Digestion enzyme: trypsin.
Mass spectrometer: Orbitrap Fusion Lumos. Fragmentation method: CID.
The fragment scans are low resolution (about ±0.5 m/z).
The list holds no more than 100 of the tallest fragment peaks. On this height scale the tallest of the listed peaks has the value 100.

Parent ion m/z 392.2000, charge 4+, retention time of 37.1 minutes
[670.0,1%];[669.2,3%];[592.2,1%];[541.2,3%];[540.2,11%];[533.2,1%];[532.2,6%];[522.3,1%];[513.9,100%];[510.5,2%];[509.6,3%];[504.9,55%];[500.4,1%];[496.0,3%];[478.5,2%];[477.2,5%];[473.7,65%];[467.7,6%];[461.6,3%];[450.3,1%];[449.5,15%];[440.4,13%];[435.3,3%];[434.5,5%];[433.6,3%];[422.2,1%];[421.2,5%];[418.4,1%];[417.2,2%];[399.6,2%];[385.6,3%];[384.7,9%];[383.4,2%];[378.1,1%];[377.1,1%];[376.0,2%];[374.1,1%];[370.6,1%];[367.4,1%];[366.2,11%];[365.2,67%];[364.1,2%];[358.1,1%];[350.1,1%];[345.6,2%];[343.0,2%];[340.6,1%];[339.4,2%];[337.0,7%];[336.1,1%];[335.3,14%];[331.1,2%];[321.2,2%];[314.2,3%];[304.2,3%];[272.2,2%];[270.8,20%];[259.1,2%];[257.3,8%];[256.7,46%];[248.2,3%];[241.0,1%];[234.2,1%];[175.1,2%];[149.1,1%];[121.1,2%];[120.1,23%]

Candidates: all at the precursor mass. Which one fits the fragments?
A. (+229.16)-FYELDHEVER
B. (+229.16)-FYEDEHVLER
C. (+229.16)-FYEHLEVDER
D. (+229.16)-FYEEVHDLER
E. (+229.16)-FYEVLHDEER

Best fit: D
Looking at matched b and y ions, we get 10 for A, 10 for B, 8 for C, 13 for D and 11 for E.

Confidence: 0.99
Assigned peaks: 175.1 [y1], 304.2 [y2], 417.2 [y3], 532.2 [y4], 335.3 [y5²⁺], 384.7 [y6²⁺], 513.9 [y8²⁺], 540.2 [b2], 270.8 [b2²⁺], 504.9 [y8-H2O²⁺], 440.4 [b5-H2O²⁺ or y7-H2O²⁺], 449.5 [y7²⁺ or b5²⁺], 120.1 [F immonium], 533.2 [y4+i], 541.2 [b2+i]